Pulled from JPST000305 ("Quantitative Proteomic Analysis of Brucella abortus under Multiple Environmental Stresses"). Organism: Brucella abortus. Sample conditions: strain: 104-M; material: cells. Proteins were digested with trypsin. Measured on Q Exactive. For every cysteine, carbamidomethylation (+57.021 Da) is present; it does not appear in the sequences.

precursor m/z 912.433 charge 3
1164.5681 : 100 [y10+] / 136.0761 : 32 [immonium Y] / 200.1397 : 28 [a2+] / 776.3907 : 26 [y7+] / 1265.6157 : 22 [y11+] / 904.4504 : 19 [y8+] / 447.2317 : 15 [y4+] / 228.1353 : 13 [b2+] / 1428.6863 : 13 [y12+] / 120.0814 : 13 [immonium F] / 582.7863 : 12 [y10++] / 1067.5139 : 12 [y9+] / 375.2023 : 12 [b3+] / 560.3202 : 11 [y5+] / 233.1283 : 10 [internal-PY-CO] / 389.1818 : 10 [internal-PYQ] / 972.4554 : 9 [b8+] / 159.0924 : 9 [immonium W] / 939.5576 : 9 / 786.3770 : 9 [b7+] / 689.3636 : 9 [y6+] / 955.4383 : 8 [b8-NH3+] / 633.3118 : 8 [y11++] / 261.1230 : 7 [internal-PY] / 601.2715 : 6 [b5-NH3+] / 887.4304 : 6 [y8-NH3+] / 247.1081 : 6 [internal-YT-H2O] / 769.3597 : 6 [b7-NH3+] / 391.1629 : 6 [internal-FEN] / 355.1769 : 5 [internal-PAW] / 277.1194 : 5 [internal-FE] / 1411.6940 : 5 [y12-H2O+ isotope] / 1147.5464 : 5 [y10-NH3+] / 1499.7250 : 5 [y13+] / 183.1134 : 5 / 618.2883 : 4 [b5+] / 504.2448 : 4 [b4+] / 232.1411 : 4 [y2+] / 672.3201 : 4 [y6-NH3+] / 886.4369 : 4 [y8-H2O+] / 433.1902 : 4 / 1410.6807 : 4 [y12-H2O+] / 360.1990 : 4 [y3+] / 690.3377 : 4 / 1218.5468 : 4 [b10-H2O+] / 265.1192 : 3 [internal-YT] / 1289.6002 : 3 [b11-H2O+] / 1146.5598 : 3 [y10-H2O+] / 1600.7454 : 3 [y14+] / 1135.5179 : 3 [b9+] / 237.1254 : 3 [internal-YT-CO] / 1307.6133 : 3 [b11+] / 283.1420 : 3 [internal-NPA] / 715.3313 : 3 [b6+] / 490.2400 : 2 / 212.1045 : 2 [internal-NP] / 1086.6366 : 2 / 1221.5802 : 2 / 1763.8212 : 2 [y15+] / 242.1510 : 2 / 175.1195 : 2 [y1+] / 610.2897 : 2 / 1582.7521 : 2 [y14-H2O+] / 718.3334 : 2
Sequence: NLFENPAWYTAYTPYQSEISQGR (high)
Mods: none | Calculated mass: 2734.2663 Da | Bond coverage: 21 of 22 | Species: Brucella abortus | Residues the ladder does not order: N1-L2